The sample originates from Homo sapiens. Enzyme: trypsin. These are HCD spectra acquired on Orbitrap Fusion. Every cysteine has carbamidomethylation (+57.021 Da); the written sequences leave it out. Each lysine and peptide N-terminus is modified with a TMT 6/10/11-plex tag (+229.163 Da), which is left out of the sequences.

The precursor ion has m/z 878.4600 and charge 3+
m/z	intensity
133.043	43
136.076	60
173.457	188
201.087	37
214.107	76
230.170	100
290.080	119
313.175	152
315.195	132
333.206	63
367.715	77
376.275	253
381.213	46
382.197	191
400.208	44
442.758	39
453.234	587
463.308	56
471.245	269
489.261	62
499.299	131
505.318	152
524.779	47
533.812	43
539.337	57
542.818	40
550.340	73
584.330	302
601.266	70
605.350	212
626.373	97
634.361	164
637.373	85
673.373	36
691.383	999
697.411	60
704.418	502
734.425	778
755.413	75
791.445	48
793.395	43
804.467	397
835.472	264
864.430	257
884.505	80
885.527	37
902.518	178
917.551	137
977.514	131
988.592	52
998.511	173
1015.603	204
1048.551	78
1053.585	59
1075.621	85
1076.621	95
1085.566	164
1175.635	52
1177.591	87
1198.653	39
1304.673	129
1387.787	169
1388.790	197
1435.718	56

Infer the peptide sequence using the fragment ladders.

A precursor at m/z 878.4600 with charge 3+ means a neutral mass of 2632.358 Da.

y-ion ladder, read starting at the C-terminus, from H2O plus a proton (19.018):
y1 376.275: +357.257 = K(+229.16)
y2 463.308: +87.033 = S
y3 550.340: +87.032 = S
y4 637.373: +87.033 = S
y5 734.425: +97.052 = P
y6 835.472: +101.047 = T
y8 1085.566: +250.094 = a mass that would fit S + Y
y9 1198.653: +113.087 = L/I
Taking the last y ion from MH+ leaves 1434.71 = unidentified residues

The b-ion series, read from the N-terminus, with a start of 1.007 (one proton):
b? 605.350: +604.343 = unidentified residues
b? 704.418: +99.068 = V
b? 902.518: +198.100 = a mass that would fit P + T
b? 1015.603: +113.085 = L/I
b? 1175.635: +160.032 = C(+57.02)
b? 1304.673: +129.038 = E
b? 1435.718: +131.045 = M

The steps fix <604.343>V<198.100>LCEML<250.094>TPSSSK, where a mass stands for residues that they leave open. L is written for L/I.

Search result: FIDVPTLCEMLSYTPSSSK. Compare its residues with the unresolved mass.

[TMT6plex]-FID accounts for the 604.343 gap (calc. 604.342).
PT accounts for the 198.100 gap (calc. 198.100).
SY accounts for the 250.094 gap (calc. 250.095).
Whole peptide: calculated 2632.353 Da, measured 2632.358.

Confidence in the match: 0.99
Ions assigned: immonium C(cam) = 133.043, immonium Y = 136.076, intact tag = 230.170, y5^2 = 367.715, y1 = 376.275, y2 = 463.308, y3 = 550.340, internal PTLCE = 601.266, b3 = 605.350, y4 = 637.373, b4 = 704.418, y5 = 734.425, y6 = 835.472, b6-H2O = 884.505, b6 = 902.518, b7 = 1015.603, y8 = 1085.566, b8 = 1175.635, y9 = 1198.653, b9 = 1304.673, b10 = 1435.718